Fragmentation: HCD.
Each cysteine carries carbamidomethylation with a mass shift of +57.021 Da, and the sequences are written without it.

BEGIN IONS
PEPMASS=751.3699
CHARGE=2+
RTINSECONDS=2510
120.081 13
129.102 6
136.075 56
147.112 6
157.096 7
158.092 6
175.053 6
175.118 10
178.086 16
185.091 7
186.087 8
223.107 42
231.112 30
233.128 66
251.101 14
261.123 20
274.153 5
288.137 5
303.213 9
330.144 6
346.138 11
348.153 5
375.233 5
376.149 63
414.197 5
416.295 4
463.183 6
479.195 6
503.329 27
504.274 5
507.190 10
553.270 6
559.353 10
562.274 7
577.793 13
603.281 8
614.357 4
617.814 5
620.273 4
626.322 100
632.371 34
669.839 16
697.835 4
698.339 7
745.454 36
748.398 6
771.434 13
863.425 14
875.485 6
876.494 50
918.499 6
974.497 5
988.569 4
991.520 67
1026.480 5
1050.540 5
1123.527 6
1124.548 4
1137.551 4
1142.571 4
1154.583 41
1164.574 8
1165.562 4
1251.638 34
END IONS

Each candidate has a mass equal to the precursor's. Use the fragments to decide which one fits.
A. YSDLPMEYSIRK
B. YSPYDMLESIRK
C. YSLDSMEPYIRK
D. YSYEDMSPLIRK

Option B. Matched b and y ions: 8 for A, 15 for B, 7 for C and 7 for D.

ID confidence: very high
Peak assignments: 129.102 y1-H2O; 136.075 immonium Y; 147.112 y1; 157.096 internal SP-CO; 185.091 internal SP; 223.107 a2; 233.128 internal PY-CO; 251.101 b2; 261.123 internal PY; 303.213 y2; 330.144 b3-H2O; 348.153 b3; 376.149 internal PYD; 416.295 y3; 463.183 internal SPYD; 503.329 y4; 507.190 internal PYDM; 577.793 y9 2+; 614.357 y5-H2O; 617.814 y10-NH3 2+; 620.273 internal PYDML; 626.322 y10 2+; 632.371 y5; 669.839 y11 2+; 745.454 y6; 876.494 y7; 974.497 y8-NH3; 991.520 y8; 1137.551 y9-NH3; 1154.583 y9; 1251.638 y10